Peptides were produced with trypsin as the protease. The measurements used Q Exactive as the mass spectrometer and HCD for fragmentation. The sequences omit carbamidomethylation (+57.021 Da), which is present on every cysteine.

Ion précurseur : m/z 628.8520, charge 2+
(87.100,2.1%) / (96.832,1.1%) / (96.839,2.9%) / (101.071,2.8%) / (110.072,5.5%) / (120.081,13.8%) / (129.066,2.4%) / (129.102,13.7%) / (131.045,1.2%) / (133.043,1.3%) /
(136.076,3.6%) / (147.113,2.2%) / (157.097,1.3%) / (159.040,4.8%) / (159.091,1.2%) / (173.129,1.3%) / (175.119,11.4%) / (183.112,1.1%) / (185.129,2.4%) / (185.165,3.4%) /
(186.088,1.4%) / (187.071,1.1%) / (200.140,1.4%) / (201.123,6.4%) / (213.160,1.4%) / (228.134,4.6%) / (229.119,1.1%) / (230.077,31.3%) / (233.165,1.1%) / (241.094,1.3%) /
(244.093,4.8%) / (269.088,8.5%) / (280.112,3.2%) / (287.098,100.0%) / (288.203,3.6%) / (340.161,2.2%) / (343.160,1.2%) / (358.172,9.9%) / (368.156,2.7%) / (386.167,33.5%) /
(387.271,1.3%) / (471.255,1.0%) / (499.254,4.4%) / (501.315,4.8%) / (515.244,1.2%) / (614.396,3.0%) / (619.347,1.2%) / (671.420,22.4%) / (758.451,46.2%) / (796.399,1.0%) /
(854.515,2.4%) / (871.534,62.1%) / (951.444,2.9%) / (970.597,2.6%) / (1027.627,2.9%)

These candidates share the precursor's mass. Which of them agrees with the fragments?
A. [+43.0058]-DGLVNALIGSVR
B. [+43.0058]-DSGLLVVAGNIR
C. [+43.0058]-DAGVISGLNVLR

Answer: C, [+43.0058]-DAGVISGLNVLR.

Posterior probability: 0.85
Identified fragments:
- y1, 175.119
- y2, 288.203
- y3, 387.271
- y4, 501.315
- y5, 614.396
- y6, 671.420
- y7, 758.451
- y8, 871.534
- y9, 970.597
- y10, 1027.627
- b1, 159.040
- b2, 230.077
- b3, 287.098
- b4, 386.167
- b5, 499.254
- y8-NH3, 854.515
- b3-H2O, 269.088
- b4-H2O, 368.156
- a1, 131.045
- a4, 358.172
- a5, 471.255
- internal AG-CO, 101.071
- internal AG, 129.066
- internal GV-CO, 129.102
- internal GV, 157.097
- internal IS-CO, 173.129
- internal IS-H2O, 183.112
- internal VI-CO, 185.165
- internal LN-CO, 200.140
- internal IS, 201.123
- internal VI, 213.160
- internal LN, 228.134